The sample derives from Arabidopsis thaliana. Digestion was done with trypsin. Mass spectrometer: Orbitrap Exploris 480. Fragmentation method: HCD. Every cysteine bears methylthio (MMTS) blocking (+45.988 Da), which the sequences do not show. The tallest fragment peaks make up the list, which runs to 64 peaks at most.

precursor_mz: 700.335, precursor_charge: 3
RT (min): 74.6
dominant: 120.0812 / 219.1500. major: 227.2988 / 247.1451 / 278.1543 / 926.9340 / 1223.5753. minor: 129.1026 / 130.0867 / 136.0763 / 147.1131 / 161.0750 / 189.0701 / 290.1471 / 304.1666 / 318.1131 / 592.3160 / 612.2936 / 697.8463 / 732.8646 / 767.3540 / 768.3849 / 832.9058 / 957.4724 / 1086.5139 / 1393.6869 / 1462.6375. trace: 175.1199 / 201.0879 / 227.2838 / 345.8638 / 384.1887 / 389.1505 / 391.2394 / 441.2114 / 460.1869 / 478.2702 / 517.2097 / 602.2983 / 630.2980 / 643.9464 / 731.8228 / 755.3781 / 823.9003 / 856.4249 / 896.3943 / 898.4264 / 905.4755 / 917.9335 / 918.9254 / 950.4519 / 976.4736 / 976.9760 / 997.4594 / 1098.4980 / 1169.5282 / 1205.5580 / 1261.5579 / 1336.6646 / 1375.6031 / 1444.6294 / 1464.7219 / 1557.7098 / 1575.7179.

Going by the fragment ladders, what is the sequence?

The 3+ precursor at m/z 700.335 corresponds to a neutral mass of 2097.983 Da.

We read the y series from the C-terminus, starting from water plus a proton (19.018):
y1 147.1131: +128.0953 = K
y2 278.1543: +131.0412 = M
y3 391.2394: +113.0851 = L/I
y4 478.2702: +87.0308 = S
y5 592.3160: +114.0458 = N
y6 755.3781: +163.0621 = Y
y7 856.4249: +101.0468 = T
y8 957.4724: +101.0475 = T
y9 1086.5139: +129.0415 = E
y10 1223.5753: +137.0614 = H
y11 1336.6646: +113.0893 = L/I
y12 1393.6869: +57.0223 = G
y13 1464.7219: +71.0350 = A
Intact peptide (MH+) less the final y ion: 634.27 = residues left unassigned

With a proton (1.007) as the starting point, the b ladder from the N-terminus reads:
b2 247.1451: +246.1378 = possibly F + V (order not shown)
b3 304.1666: +57.0215 = G

Between the cleavages of b 304.1666 and y 1464.7219, by the precursor mass: 331.11 = residues left unassigned

That gives <246.1378>G<331.11>AGLHETTYNSLMK; these steps do not settle the rest. L = Leu or Ile.

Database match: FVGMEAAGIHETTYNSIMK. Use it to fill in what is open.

Gap 246.1378 -> FV (246.137)
Gap 331.11 -> MEA (331.120)
Calculated mass 2097.986 Da; observed 2097.983 Da.

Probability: 0.99
Peak labels:
- y1, 147.1131
- y2, 278.1543
- y3, 391.2394
- y4, 478.2702
- y5, 592.3160
- y6, 755.3781
- y7, 856.4249
- y8, 957.4724
- y9, 1086.5139
- y10, 1223.5753
- y10++, 612.2936
- y11, 1336.6646
- y12, 1393.6869
- y13, 1464.7219
- y13++, 732.8646
- y14++, 768.3849
- y15++, 832.9058
- y16++, 898.4264
- y17++, 926.9340
- y18++, 976.4736
- b2, 247.1451
- b3, 304.1666
- y1-H2O, 129.1026
- y1-NH3, 130.0867
- y10-H2O, 1205.5580
- y15-H2O++, 823.9003
- y17-H2O++, 917.9335
- a2, 219.1500
- internal GM-CO, 161.0750
- internal GM, 189.0701
- internal EA, 201.0879
- internal GME, 318.1131
- internal GMEA, 389.1505
- imm F, 120.0812
- imm Y, 136.0763
- y18++ M+1, 976.9760